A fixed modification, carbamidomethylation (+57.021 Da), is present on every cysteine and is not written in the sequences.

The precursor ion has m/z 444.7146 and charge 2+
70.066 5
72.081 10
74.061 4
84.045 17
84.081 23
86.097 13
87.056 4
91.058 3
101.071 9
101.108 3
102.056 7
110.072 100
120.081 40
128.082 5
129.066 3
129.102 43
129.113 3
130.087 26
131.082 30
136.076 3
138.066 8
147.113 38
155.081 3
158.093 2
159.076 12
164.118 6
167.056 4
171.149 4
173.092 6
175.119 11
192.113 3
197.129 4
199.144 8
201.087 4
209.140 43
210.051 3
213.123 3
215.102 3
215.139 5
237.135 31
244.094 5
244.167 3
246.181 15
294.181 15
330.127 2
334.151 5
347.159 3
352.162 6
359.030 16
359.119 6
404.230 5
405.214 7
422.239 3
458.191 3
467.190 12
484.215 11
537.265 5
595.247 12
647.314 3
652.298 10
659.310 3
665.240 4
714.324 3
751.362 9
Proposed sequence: HVDDQFK (almost certain)
Chemical formula: C39H57N11O13
Calculated monoisotopic mass: 887.4137 Da
Explained intensity: 69%
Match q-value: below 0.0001
Species: Caenorhabditis elegans
Neutral mass: 887.415 Da
Order taken from the database: none
Annotated peaks: imm H 110.072 | y1-H2O 129.102 | a2 209.140 | imm F 120.081 | y1 147.113 | b2 237.135 | y1-NH3 130.087 | imm K-NH3 84.081 | imm Q-NH3 84.045 | y2 294.181 | b5 595.247 | b4 467.190 | y5 652.298 | imm V 72.081 | y6 751.362 | imm Q 101.071 | y3-NH3 405.214 | internal DDQ 359.119 | b3 352.162 | y4 537.265 | b3-H2O 334.151 | y3-H2O 404.230 | internal DQ 244.094 | internal VD 215.102 | imm K 101.108 | y3 422.239 | internal VDDQ 458.191 | internal VDD 330.127

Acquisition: Species in the dataset: Caenorhabditis elegans and Homo sapiens. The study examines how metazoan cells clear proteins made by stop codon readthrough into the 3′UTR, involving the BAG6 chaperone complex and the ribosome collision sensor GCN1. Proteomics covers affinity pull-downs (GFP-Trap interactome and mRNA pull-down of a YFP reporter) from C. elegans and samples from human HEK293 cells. Protease for the digest: trypsin. Which instrument and fragmentation? Q Exactive HF and HCD.